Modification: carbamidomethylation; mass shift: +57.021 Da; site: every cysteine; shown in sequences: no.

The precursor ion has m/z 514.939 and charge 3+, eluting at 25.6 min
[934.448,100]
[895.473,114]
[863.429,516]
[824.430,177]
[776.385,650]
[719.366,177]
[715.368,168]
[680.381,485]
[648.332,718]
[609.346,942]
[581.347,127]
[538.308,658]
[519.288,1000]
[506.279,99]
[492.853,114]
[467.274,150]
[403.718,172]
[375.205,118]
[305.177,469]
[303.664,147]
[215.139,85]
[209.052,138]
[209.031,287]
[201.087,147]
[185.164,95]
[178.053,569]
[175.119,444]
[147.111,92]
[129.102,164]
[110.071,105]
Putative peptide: ARPAAAAASGAEGSSIR - firm
Elemental formula: C62H107N23O23
Calculated mass: 1541.7910 Da
Backbone bonds with an ion: 9 of 16
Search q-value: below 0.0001
Precursor neutral mass: 1541.795 Da
Residues whose order the peaks leave open: A1-A5, G13-I16
Annotated peaks: 175.119 [y1+] | 201.087 [AE internal] | 305.177 [b7++] | 375.205 [b9-H2O++] | 403.718 [b10-H2O++] | 467.274 [b5+] | 519.288 [y5+] | 538.308 [b6+] | 581.347 [a7+] | 609.346 [b7+] | 648.332 [y6+] | 680.381 [b8+] | 719.366 [y7+] | 776.385 [y8+] | 824.430 [b10+] | 863.429 [y9+] | 895.473 [b11+] | 934.448 [y10+]

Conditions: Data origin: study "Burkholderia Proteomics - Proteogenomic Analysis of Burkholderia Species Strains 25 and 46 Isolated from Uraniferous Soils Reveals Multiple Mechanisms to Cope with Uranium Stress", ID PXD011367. Source species: Burkholderia sp. H5.7(2011). Proteolytic enzyme: trypsin. Mass spectrometer: Q Exactive.